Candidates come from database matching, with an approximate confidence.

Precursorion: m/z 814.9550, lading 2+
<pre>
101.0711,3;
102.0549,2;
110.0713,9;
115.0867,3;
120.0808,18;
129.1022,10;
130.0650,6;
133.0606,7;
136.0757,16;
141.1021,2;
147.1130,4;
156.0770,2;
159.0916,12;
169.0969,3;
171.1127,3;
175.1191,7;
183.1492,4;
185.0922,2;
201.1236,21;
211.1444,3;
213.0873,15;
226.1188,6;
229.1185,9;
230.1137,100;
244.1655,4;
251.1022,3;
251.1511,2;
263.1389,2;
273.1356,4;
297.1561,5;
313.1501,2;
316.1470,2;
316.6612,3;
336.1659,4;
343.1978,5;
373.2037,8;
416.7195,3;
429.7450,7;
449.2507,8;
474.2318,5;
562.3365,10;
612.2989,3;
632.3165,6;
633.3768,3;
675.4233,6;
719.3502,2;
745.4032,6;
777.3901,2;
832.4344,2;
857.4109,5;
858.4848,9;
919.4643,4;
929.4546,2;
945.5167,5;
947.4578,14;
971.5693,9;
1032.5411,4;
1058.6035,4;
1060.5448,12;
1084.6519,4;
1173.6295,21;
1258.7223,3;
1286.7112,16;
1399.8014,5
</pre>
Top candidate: DISPQAPTHILIIPN
Est. probability: 0.99
Modified residues: none; Formula: C74H121N19O22; Measured neutral mass: 1627.895 Da
Fragment matches: [(133.0606, "y1 +N"), (230.1137, "y2 +P"), (343.1978, "y3 +I"), (229.1185, "b2 +DI"), (316.1470, "b3 +S"), (612.2989, "b6 +PQA"), (947.4578, "b9 +PTH"), (474.2318, "b9(2+)"), (1060.5448, "b10 +I"), (1173.6295, "b11 +L"), (1286.7112, "b12 +I"), (1399.8014, "b13 +I"), (213.0873, "y2-NH3"), (929.4546, "b9-H2O"), (201.1236, "a2"), (919.4643, "a9"), (1032.5411, "a10"), (1258.7223, "a12"), (141.1021, "AP-CO internal"), (169.0969, "AP internal"), (183.1492, "IP-CO internal"), (185.0922, "SP internal"), (211.1444, "IP internal"), (226.1188, "PQ internal"), (251.1511, "HI internal"), (297.1561, "PQA internal"), (313.1501, "SPQ internal"), (336.1659, "PTH internal"), (449.2507, "PTHI internal"), (562.3365, "PTHIL internal"), (632.3165, "PQAPTH internal"), (675.4233, "PTHILI internal"), (101.0711, "imm(Q)"), (110.0713, "imm(H)")]

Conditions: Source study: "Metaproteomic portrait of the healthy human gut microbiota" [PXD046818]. Sample conditions: organism: human gut metagenome; material: feces; clinical group: healthy. Digested with trypsin. Fragmentation by HCD; spectra measured on orbitrap.